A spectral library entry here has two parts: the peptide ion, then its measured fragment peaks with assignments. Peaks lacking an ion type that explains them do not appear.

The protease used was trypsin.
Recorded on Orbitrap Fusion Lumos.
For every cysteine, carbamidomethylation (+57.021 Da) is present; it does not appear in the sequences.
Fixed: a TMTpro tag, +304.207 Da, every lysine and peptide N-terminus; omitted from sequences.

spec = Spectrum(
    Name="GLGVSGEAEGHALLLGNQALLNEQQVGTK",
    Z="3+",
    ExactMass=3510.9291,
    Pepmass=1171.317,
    mzs=np.array([451.3195, 552.3676, 609.3876, 649.8337, 685.3535, 708.4559, 741.8970, 798.4438, 836.5098, 854.9796, 964.5708, 1004.5361, 1031.5513, 1040.0594, 1104.5953, 1161.6040, 1207.6609, 1320.7533, 1482.7717]),
    intensities=np.array([11, 12, 79, 66, 100, 32, 88, 51, 14, 15, 17, 19, 14, 25, 15, 26, 32, 18, 16]),
    ion=["y1", "y2", "y3", "b11++", "b12++", "y4", "b13++", "b14++", "y5", "b15++", "y6", "b18++", "b19-NH3++", "b19++", "b9", "b10", "y8", "y9", "b13"]
)
How sure: 0.99

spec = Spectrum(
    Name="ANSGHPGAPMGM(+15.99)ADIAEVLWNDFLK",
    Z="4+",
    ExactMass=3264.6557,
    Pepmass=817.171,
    mzs=np.array([159.0913, 391.1293, 416.1567, 451.3185, 498.7628, 564.4039, 612.8074, 619.2193, 641.3179, 711.4697, 714.8358, 743.4091, 771.4030, 807.8680, 826.5001, 864.4122, 899.9294, 940.5392, 964.4489, 996.5140, 1013.9819, 1070.5314, 1126.6158]),
    intensities=np.array([21, 7, 9, 67, 10, 42, 17, 10, 15, 25, 15, 8, 34, 100, 18, 33, 23, 15, 70, 17, 23, 14, 10]),
    ion=["imm. W", "int(GM(+15.99)AD)", "int(WND)", "y1", "b8++", "y2", "b10++", "int(PMGM(+15.99)AD)", "b11++", "y3", "b12++", "a5", "b5", "b14++", "y4", "b15++", "b16++", "y5", "b17++", "b8", "b18++", "b19++", "y6"]
)
How sure: 0.98

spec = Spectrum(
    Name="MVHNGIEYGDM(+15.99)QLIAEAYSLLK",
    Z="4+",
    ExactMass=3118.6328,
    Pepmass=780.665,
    mzs=np.array([201.0860, 314.1711, 336.6931, 451.3183, 543.2891, 564.4022, 624.8211, 653.3318, 672.3746, 677.4877, 710.8434, 764.5145, 784.3605, 848.3905, 904.9318, 961.4774]),
    intensities=np.array([9, 9, 9, 96, 19, 75, 10, 13, 10, 22, 35, 16, 37, 100, 42, 11]),
    ion=["int(AE)", "int(IAE)", "b3++", "y1", "b7++", "y2", "b8++", "b9++", "b3", "y3", "b10++", "y4", "b11++", "b12++", "b13++", "b14++"]
)
How sure: 0.99